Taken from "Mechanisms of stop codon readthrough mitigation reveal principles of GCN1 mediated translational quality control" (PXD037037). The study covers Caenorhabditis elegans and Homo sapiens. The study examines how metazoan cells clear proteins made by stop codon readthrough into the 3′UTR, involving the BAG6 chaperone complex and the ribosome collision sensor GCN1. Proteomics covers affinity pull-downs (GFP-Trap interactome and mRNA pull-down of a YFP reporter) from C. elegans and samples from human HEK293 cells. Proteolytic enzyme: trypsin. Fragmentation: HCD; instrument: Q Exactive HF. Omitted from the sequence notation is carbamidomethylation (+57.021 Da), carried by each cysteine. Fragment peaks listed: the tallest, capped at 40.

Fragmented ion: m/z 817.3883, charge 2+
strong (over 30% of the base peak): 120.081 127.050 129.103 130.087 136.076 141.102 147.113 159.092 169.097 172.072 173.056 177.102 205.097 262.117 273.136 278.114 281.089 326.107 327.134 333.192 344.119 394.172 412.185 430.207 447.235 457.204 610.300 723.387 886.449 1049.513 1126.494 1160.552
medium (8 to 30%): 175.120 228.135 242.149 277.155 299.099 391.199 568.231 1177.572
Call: GDGNLQYYLYNWK
Conf.: 0.99
Modifications: none | Molecular formula: C77H104N18O22 | Theoretical neutral mass: 1632.7573 Da | Precursor error: +2.9 ppm | Bond coverage: 10 of 12 | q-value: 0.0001 | Observed mass: 1632.762 Da | Residues whose order the peaks leave open: G1-D2, G3-N4
Fragment annotation:
129.103: y1-H2O
130.087: y1-NH3
136.076: Imm-Y
147.113: y1
159.092: Imm-W
172.072: internal-GN
173.056: b2
228.135: internal-NL
242.149: internal-LQ
277.155: internal-YL
278.114: internal-YN
326.107: b4-H2O
327.134: internal-YY
333.192: y2
344.119: b4
391.199: internal-LYN
430.207: y3-NH3
447.235: y3
457.204: b5
568.231: b6-NH3
610.300: y4
723.387: y5
886.449: y6
1049.513: y7
1160.552: y8-NH3
1177.572: y8